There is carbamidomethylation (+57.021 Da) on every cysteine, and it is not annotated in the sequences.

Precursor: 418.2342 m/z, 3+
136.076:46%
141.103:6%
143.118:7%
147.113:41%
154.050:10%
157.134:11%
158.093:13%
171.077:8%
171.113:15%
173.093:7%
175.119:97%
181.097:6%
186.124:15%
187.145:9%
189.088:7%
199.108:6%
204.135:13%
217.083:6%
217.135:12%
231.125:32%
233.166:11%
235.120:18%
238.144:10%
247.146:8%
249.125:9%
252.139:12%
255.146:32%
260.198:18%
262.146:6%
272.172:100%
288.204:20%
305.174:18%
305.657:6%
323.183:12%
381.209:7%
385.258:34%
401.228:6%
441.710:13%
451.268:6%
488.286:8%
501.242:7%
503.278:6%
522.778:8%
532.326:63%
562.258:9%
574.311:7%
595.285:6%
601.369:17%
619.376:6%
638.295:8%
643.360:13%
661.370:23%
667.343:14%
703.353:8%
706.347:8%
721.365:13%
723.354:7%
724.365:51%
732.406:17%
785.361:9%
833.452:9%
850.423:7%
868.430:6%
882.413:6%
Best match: GKHPTAEFLPR
How sure: very high
Modified residues: none | Molecular formula: C57H89N17O15 | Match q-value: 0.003 | From protein: Vitellogenin domain-containing protein (A0A8R2R577)
What each peak is: y_1-NH3+ = 158.093; int(PT-CO) = 171.113; int(TA) = 173.093; y_1+ = 175.119; int(PT-H2O) = 181.097; b_2+ = 186.124; int(PT) = 199.108; int(HP) = 235.120; b_5-H2O++ = 252.139; y_2-NH3+ = 255.146; y_2+ = 272.172; b_3-H2O+ = 305.174; b_3+ = 323.183; y_3+ = 385.258; b_5-H2O+ = 503.278; y_4+ = 532.326; b_6-H2O+ = 574.311; y_5-H2O+ = 643.360; y_5+ = 661.370; b_7-H2O+ = 703.353; b_7+ = 721.365; y_6+ = 732.406; y_7+ = 833.452; b_8-H2O+ = 850.423; b_8+ = 868.430

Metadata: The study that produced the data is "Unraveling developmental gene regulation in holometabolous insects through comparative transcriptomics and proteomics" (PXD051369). Sample organism: Bombyx mori. Recorded for this sample: material: whole animal; time: pupa, day 3 post-pupation; stage: pupa. The digest was prepared with trypsin. For these measurements the instrument was Orbitrap Exploris 480 and fragmentation was done by HCD.